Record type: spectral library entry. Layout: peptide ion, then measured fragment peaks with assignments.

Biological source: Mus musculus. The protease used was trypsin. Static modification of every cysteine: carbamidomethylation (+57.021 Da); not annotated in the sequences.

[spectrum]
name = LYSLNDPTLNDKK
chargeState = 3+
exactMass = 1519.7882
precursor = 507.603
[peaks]
101.071   67
102.055   29
110.072   149
120.081   212
129.066   33
129.102   274 <y(1)-H2O>
130.065   35
130.086   96 <y(1)-NH3>
133.043   81
136.076   999 <Y immonium>
143.118   46
144.081   45
147.113   150 <y(1)>
157.134   32
158.092   56
169.133   29
171.112   52 <int(PT-CO)>
173.128   498 <int(SL-CO)>
175.087   27
175.119   281
181.098   33 <int(PT-H2O)>
183.113   32 <int(SL-H2O)>
197.129   36 <int(TL-H2O)>
199.108   38 <int(PT)>
201.123   231 <int(SL)>
202.082   38 <int(ND-CO)>
210.025   29
212.103   34
215.139   31 <int(TL)>
217.099   33
218.150   32
223.107   40 <int(YS-CO)>
225.100   32
226.118   26
228.135   64 <int(LN)>
230.077   88 <int(ND)>
234.123   138
242.150   26
244.130   26 <y(4)-NH3++>
249.160   516 <a(2)>
251.102   60 <int(YS)>
262.120   40
275.207   119 <y(2)>
277.156   98 <b(2)>
286.156   31
315.165   40 <int(SLN)>
321.156   133
338.183   34
343.161   66 <int(LND)>
346.176   59 <b(3)-H2O>
364.188   39 <b(3)>
390.237   34 <y(3)>
399.230   29 <y(7)-H2O++>
408.236   144 <y(7)++>
425.214   42
426.225   29
430.192   71 <int(SLND)>
452.224   83
455.220   28
473.249   31
478.238   26
491.263   70
496.250   67
499.296   40
504.278   94 <y(4)>
522.771   51 <y(9)++>
541.262   99 <int(PTLND)>
553.274   67
557.297   33
565.312   187
579.314   33 <y(10)++>
581.268   44
582.272   74
593.260   25
612.377   37
617.364   86 <y(5)>
622.829   84 <y(11)++>
669.355   71 <int(PTLNDK)>
672.242   38
678.397   77
683.409   32
690.380   65
694.354   41
695.357   59 <y(12)-H2O++>
704.362   38 <y(12)++>
718.413   71 <y(6)>
720.366   27
728.376   31
751.372   101
752.376   220
797.457   62 <y(7)-H2O>
798.443   43 <y(7)-NH3>
807.458   33
815.463   501 <y(7)>
841.375   30
909.427   54
912.474   29 <y(8)-H2O>
930.489   95 <y(8)>
1027.501   40 <y(9)-NH3>
1044.531   149 <y(9)>
Certainty: 99%

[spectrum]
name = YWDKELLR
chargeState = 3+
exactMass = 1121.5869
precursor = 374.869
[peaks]
101.071   13
102.055   29 <E immonium>
107.049   40
110.071   54
112.087   15 <R-NH3 immonium>
113.108   18
115.087   14
116.071   17
119.049   92
120.081   331
129.102   218
130.065   100
130.087   31
132.081   59
136.076   999 <Y immonium>
144.081   49
147.113   59
155.081   31
157.134   22
158.060   53
158.093   41 <y(1)-NH3>
159.092   269 <W immonium>
166.086   29
170.060   64
173.091   23
173.128   31
175.119   345 <y(1)>
183.077   15
187.087   22
191.081   118
197.129   14
199.180   19
200.139   38
201.123   32
202.087   16
209.090   24
219.149   16
226.118   50
228.134   19
233.165   47
244.129   31 <int(DK)>
250.122   13
260.107   34
260.196   24
261.159   15
271.176   33 <y(2)-NH3>
285.087   46
288.203   212 <y(2)>
294.182   13
311.649   21
312.144   18
320.194   16
320.655   80
321.203   34 <y(5)-NH3++>
322.154   58 <a(2)>
327.203   31
329.661   47
329.716   68 <y(5)++>
334.708   15
347.881   18
350.150   16 <b(2)>
355.159   15 <int(DKE-H2O)>
357.067   29
357.224   14
357.697   16
358.209   14
359.066   15
373.173   24 <int(DKE)>
378.223   38 <y(6)-H2O++>
378.720   22 <y(6)-NH3++>
387.228   81 <y(6)++>
400.246   21
401.286   186 <y(3)>
413.182   15
435.271   119
452.788   30
457.758   91
462.753   13
470.306   14
471.266   16 <y(7)-H2O++>
471.757   46 <y(7)-NH3++>
472.249   15
473.284   33
480.269   88 <y(7)++>
486.260   14
488.328   18
512.320   41 <y(4)-H2O>
521.317   67
522.307   13
530.329   285 <y(4)>
548.356   51
559.254   18 <int(WDKE)>
577.861   16
601.414   29
637.318   25
651.363   35
658.425   110 <y(5)>
670.421   23
773.450   153 <y(6)>
785.451   37
Certainty: 99%

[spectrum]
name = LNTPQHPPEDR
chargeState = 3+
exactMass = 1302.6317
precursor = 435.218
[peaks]
101.071   16 <Q immonium>
110.071   63 <H immonium>
114.091   11
115.087   12
129.102   54
130.086   20
136.076   216
143.118   15
147.058   11
147.113   25
157.133   999
175.119   97 <y(1)>
181.096   10
183.112   25
185.128   178
198.087   10
211.108   26 <b(2)-NH3>
213.093   10
216.098   14
226.119   31
228.134   37 <b(2)>
230.150   21
249.160   18
261.088   12
262.086   17
278.114   35
288.203   12
290.147   18 <y(2)>
294.149   58
307.149   35 <y(5)++>
314.159   18
327.165   15
334.639   22
343.154   33
344.192   37
363.178   26
371.239   41
375.679   32 <y(6)++>
376.128   12
391.166   26
392.150   31
408.190   86
425.261   15
441.213   14
444.702   18
458.235   53
469.208   11
488.237   26 <y(8)++>
505.210   26
516.242   36 <y(4)>
522.234   125
523.223   32
530.261   13
538.763   22 <y(9)++>
539.193   25
586.776   12 <y(10)-H2O++>
587.264   39 <y(10)-NH3++>
594.332   11
595.287   11 <y(5)-H2O>
596.284   14
604.272   62
613.293   163 <y(5)>
621.298   338
623.294   13
650.275   12
668.272   49
685.297   433
750.356   33 <y(6)>
798.386   20
Certainty: 99%

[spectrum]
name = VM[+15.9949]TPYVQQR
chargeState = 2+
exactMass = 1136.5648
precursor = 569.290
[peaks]
110.071   18
120.081   21
129.102   101
130.086   19
136.076   17 <Y immonium>
147.113   69
155.117   24
158.092   15 <y(1)-NH3>
166.086   91
175.119   64 <y(1)>
183.149   12
185.164   43
203.120   13
211.144   14
213.160   218
226.155   111
229.131   21
230.083   16
231.115   12
244.165   999
247.111   52 <b(2)>
268.140   13
281.223   14
284.160   15 <b(3)-CH4SO>
294.180   10
324.192   16
326.243   38
333.121   11
339.238   11
348.159   12 <b(3)>
357.249   158
368.653   41
395.714   19 <y(6)++>
431.235   13 <y(3)>
437.234   17 <y(7)-H2O++>
470.331   21
502.216   20
505.283   29
530.307   21 <y(4)>
551.300   15
552.281   26
693.370   21 <y(5)>
790.418   134 <y(6)>
847.444   18
891.469   70 <y(7)>
906.447   15
907.451   17
Certainty: 99%